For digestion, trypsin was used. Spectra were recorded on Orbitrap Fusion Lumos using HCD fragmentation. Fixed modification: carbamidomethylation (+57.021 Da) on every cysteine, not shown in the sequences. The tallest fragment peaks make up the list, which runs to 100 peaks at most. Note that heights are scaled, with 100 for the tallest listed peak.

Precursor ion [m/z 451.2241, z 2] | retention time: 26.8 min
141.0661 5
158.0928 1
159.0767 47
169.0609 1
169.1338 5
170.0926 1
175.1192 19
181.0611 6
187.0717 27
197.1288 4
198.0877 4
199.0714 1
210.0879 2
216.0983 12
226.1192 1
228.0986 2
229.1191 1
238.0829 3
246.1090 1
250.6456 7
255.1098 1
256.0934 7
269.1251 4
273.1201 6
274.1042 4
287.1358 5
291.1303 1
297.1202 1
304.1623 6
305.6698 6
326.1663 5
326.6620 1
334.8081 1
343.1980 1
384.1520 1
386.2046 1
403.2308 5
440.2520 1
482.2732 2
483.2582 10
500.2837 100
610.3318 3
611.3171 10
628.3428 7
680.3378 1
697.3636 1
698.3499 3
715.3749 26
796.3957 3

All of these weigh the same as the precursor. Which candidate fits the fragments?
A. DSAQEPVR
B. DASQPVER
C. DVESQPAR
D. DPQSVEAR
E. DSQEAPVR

B, DASQPVER.

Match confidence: almost certain
Fragment ions:
* 158.09 = y1-NH3
* 159.08 = a2
* 169.06 = b2-H2O
* 169.13 = internal-PV-CO
* 175.12 = y1
* 187.07 = b2
* 197.13 = internal-PV
* 198.09 = internal-SQ-H2O
* 216.10 = internal-SQ
* 226.12 = internal-QP
* 229.12 = internal-VE
* 246.11 = a3
* 250.65 = y4^2
* 256.09 = b3-H2O
* 274.10 = b3
* 287.14 = y2-NH3
* 304.16 = y2
* 305.67 = y5-H2O^2
* 384.15 = b4-H2O
* 386.20 = y3-NH3
* 403.23 = y3
* 482.27 = y4-H2O
* 483.26 = y4-NH3
* 500.28 = y4
* 610.33 = y5-H2O
* 611.32 = y5-NH3
* 628.34 = y5
* 697.36 = y6-H2O
* 698.35 = y6-NH3
* 715.37 = y6